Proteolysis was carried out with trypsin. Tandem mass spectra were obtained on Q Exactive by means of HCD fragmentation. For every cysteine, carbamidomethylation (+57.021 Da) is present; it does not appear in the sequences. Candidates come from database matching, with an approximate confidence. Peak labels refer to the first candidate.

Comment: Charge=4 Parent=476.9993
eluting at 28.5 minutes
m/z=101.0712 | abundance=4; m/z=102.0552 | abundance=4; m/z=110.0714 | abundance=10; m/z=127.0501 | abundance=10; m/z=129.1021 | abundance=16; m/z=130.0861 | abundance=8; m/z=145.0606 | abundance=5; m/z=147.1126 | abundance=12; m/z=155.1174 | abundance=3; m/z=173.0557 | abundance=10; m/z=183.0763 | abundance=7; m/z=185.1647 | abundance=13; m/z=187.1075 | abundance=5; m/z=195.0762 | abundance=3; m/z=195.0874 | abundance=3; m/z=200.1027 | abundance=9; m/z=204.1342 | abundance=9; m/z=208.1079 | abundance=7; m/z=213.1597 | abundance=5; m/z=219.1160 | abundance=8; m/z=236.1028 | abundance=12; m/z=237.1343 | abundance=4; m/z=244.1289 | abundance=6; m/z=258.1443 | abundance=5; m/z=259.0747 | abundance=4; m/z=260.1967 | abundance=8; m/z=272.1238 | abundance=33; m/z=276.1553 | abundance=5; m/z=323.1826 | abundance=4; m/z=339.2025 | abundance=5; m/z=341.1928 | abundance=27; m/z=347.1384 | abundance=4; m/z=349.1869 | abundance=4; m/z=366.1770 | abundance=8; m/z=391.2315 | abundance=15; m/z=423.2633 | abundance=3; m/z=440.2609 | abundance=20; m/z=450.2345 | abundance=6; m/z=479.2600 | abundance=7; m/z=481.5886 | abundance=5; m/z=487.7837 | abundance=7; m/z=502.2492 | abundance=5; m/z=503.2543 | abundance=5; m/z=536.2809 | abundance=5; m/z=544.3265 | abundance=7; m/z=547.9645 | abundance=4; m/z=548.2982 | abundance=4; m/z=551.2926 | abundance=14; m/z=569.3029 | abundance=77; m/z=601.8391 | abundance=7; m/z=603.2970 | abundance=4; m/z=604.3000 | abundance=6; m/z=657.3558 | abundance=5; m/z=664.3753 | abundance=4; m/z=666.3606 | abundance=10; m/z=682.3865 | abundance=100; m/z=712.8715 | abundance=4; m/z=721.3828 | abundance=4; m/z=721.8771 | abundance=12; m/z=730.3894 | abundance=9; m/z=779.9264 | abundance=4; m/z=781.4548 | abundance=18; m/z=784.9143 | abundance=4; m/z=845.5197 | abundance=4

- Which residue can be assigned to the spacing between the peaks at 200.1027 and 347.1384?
  The two peaks differ by 147.0357; this matches methionine (M) with oxidation, residue mass 147.0354.

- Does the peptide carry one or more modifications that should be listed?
  Yes. Mods: oxidation on M3.

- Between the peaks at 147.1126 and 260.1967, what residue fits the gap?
  The gap equals 113.0841 and corresponds to leucine or isoleucine (L/I), which has a residue mass of 113.0841.

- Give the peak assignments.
    147.1126 y1
  260.1967 y2
  845.5197 y7
  423.2633 y7 2+
  487.7837 y8 2+
  544.3265 y9 2+
  601.8391 y10 2+
  666.3606 y11 2+
  730.3894 y12 2+
  779.9264 y13 2+
  569.3029 y14 3+
  200.1027 b2
  347.1384 b3
  129.1021 y1-H2O
  130.0861 y1-NH3
  657.3558 y11-H2O 2+
  721.3828 y12-H2O 2+
  721.8771 y12-NH3 2+
  183.0763 b2-NH3
  101.0712 immonium Q
  102.0552 immonium E

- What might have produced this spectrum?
  AQM[+15.9949]VQEDLEKTRAELK
Probability correct: 0.99

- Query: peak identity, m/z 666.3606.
  The peak at m/z 666.3606 is the ion y11 2+, which here means the last 11 residues (EDLEKTRAELK), charge 2+.

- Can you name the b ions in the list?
  b2 and b3.

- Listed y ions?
  y1, y2, y7, y8, y9, y10, y11, y12, y13 and y14.

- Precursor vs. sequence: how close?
  The m/z calculates to 476.9991, so the error is +0.4 ppm.